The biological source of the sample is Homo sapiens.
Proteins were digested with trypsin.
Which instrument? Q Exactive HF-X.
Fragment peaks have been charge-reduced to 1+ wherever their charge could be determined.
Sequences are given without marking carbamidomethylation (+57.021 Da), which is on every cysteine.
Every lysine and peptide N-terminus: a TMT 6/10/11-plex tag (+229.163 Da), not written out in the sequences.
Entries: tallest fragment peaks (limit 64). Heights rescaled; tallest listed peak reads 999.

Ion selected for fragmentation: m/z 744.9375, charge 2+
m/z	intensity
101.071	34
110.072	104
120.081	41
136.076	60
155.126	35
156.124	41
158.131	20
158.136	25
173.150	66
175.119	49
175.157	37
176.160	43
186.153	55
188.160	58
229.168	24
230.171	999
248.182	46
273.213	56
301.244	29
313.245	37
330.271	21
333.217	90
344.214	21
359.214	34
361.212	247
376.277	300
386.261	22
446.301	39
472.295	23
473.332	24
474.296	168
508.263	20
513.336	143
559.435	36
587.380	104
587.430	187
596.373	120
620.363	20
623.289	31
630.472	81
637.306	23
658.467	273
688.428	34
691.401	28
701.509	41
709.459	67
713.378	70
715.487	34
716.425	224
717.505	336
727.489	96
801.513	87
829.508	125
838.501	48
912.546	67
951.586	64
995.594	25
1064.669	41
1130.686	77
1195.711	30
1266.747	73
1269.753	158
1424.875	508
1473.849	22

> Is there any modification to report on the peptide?
Yes, the peptide has oxidation on M6.

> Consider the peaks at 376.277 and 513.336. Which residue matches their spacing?
Gap of 137.059 observed, consistent with residue mass 137.059 for histidine (H).

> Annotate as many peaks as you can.
immonium H = 110.07, whole tag = 230.17, a1 = 333.22, b1 = 361.21, y1 = 376.28, a2 = 446.30, b2 = 474.30, y2 = 513.34, b3 = 587.38, y3-CH4SO = 596.37, a4 = 688.43, y4-CH4SO = 709.46, b4 = 716.43, a5 = 801.51, b5 = 829.51, y5-CH4SO = 838.50, b6-CH4SO = 912.55, y6-CH4SO = 951.59, y7-CH4SO = 1064.67

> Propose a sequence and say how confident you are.
MILEIM[Oxidation]HK
Match confidence: 99%
Other candidates: none found

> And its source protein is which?
Insulin-like growth factor 2 mRNA-binding protein 1 (IGF2BP1, Q9NZI8), residues 259 to 266.